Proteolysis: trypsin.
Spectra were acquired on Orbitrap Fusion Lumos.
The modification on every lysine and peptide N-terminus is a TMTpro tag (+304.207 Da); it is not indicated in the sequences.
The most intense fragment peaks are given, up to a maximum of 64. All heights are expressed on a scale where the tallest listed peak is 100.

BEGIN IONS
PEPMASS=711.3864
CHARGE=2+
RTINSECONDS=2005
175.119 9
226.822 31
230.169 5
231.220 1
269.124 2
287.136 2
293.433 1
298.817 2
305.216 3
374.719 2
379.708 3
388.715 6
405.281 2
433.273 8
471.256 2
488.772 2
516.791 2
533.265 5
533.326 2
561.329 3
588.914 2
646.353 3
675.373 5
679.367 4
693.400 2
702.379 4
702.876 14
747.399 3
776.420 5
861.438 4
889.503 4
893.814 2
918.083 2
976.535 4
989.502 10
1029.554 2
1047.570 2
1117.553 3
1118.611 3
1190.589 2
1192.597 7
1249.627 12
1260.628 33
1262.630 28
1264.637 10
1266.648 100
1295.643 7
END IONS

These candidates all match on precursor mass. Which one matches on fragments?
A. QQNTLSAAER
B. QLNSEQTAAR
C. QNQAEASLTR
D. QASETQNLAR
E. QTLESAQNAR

A, which is QQNTLSAAER. Matches among the b and y ions: 14 for A, 3 for B, 5 for C, 4 for D and 3 for E.

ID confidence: very strong, 99%
Assigned peaks: 702.876 = prec-NH3++; 989.502 = y9+; 175.119 = y1+; 433.273 = b1+; 776.420 = b4+; 675.373 = b3+; 533.265 = y5+; 702.379 = prec-H2O++; 889.503 = b5+; 861.438 = y8+; 976.535 = b6+; 561.329 = b2+; 305.216 = intact tag; 1118.611 = b8+; 646.353 = y6+; 747.399 = y7+; 1029.554 = b7-H2O+; 1047.570 = b7+; 405.281 = a1+; 287.136 = y2-NH3+